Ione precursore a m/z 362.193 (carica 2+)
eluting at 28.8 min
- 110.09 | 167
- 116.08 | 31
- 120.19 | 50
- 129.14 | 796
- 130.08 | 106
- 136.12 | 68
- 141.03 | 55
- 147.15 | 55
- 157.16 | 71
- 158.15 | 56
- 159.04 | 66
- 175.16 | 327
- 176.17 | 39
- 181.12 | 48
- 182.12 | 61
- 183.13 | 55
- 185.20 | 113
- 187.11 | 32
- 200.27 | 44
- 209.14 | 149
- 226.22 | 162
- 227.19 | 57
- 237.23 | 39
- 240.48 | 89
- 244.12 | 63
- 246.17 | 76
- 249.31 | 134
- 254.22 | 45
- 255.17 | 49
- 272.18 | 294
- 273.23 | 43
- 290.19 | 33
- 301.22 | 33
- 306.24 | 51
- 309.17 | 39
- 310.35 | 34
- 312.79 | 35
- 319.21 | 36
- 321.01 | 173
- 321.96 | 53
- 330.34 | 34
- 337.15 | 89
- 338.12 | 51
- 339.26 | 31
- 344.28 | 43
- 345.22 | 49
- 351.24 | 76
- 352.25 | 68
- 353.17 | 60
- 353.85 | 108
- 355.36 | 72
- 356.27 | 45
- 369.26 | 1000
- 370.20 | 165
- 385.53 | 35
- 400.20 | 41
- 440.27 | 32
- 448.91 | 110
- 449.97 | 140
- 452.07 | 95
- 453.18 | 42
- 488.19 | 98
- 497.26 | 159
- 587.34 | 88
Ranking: {"EPGAPPR": 0.98}
PTMs: none; Chemical formula: C31H50N10O10; Intensity explained: 39%; Backbone bonds with an ion: 5 of 6; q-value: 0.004; Neutral mass: 722.371 Da; Termini: one end was not made by the enzyme; Residues the ladder does not order: E1-P2
Marked peaks: 175.16 y(1)+ | 272.18 y(2)+ | 369.26 y(3)+ | 440.27 y(4)+ | 497.26 y(5)+ | 249.31 y(5)++ | 157.16 y(1)-H2O+ | 254.22 y(2)-H2O+ | 255.17 y(2)-NH3+ | 351.24 y(3)-H2O+ | 209.14 b(2)-H2O+ | 337.15 b(4)-H2O+ | 370.20 y(3)+ iso1

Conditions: The proteins had been digested by trypsin. Fragmented using HCD. Expect fragment mass errors of up to 0.5 m/z.